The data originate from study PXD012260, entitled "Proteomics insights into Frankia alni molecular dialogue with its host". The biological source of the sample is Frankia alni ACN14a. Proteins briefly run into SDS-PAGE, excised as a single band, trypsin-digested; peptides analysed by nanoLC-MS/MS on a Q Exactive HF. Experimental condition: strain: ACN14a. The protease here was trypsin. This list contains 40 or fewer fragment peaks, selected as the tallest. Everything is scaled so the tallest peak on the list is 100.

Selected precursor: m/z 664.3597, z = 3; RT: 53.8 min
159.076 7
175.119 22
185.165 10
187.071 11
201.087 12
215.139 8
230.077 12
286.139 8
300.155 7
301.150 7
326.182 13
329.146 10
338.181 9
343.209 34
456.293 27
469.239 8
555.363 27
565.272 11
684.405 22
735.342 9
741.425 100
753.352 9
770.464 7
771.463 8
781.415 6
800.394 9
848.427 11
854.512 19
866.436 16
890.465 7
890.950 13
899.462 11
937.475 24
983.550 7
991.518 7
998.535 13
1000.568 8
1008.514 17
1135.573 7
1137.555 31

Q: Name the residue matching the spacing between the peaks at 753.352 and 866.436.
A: Peak-to-peak difference 113.084; matches leucine or isoleucine (L/I), residue mass 113.084.

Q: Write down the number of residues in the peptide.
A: A total of 19 residues.

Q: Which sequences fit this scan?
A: ANEHLSTIAAEIGEVIPAR
Probability: 99%

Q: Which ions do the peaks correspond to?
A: 159.08 [GE-28 internal], 175.12 [y1], 187.07 [GE internal], 201.09 [AE internal], 215.14 [TI internal], 286.14 [GEV internal], 300.16 [EIG internal], 326.18 [y3-17], 338.18 [HLS internal], 343.21 [y3], 456.29 [y4], 469.24 [b9^2+], 555.36 [y5], 565.27 [b5], 684.41 [y6], 735.34 [b7-18], 741.43 [y7], 753.35 [b7], 848.43 [b8-18], 854.51 [y8], 866.44 [b8], 937.48 [b9], 983.55 [y9], 1008.51 [b10], 1137.56 [b11]